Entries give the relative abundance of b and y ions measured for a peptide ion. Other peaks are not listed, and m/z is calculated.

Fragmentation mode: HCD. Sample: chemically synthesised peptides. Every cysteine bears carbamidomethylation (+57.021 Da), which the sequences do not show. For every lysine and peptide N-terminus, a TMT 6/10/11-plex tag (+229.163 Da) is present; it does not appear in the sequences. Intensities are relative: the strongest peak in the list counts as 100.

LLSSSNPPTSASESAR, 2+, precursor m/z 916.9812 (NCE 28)
175.119 23 y1+
246.156 5 y2+
333.188 30 y3+
343.254 76 b1+
456.338 58 b2+
462.231 3 y4+
501.746 2 y10++
543.370 30 b3+
549.263 7 y5+
620.300 5 y6+
630.402 21 b4+
707.332 6 y7+
717.434 24 b5+
808.380 3 y8+
831.477 100 b6+
905.432 18 y9+
928.530 7 b7+
1002.485 83 y10+
1116.528 14 y11+
1126.631 2 b9+
1203.560 11 y12+
1213.663 2 b10+
1290.592 13 y13+
1377.624 22 y14+
1490.708 16 y15+
1500.774 3 b13+
1658.844 2 b15+

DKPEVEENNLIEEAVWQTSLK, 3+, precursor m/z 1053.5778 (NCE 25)
376.276 22 y1+
489.360 11 y2+
576.392 11 y3+
677.440 33 y4+
805.498 33 y5+
813.941 33 b10++
870.483 44 b11++
935.004 22 b12++
991.577 56 y6+
999.525 56 b13++
1035.044 56 b14++
1084.578 100 b15++
1090.646 22 y7+
1161.683 11 y8+
1177.618 33 b16++
1241.647 22 b17++
1292.171 11 b18++
1419.768 11 y10+

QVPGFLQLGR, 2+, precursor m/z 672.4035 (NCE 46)
175.119 26 y1+
232.140 8 y2+
345.224 6 y3+
358.229 100 b1+
457.297 39 b2+
473.283 4 y4+
554.350 1 b3+
586.367 4 y5+
611.371 27 b4+
733.436 3 y6+
758.440 20 b5+
790.457 4 y7+
871.524 6 b6+
887.510 21 y8+
986.578 5 y9+
999.582 2 b7+

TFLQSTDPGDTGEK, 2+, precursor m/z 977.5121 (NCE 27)
331.218 14 b1+
376.276 25 y1+
478.286 20 b2+
505.318 4 y2+
562.340 7 y3+
591.370 18 b3+
663.387 32 y4+
719.429 16 b4+
778.414 4 y5+
806.461 7 b5+
835.436 4 y6+
907.509 5 b6+
932.489 100 y7+
1022.536 64 b7+
1047.516 5 y8+
1148.563 4 y9+
1235.595 11 y10+
1291.637 11 b10+
1363.654 4 y11+
1476.738 4 y12+
1578.749 2 b13+
1623.806 4 y13+

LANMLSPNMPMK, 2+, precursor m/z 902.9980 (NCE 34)
343.254 44 b1+
376.276 48 y1+
414.291 29 b2+
507.316 3 y2+
528.334 40 b3+
604.369 100 y3+
659.375 49 b4+
735.409 20 y4+
772.459 55 b5+
849.452 6 y5+
859.491 61 b6+
946.505 74 y6+
1033.537 34 y7+
1070.587 16 b8+
1146.621 12 y8+
1201.627 13 b9+
1277.662 4 y9+
1391.705 5 y10+
1429.720 2 b11+
1462.742 6 y11+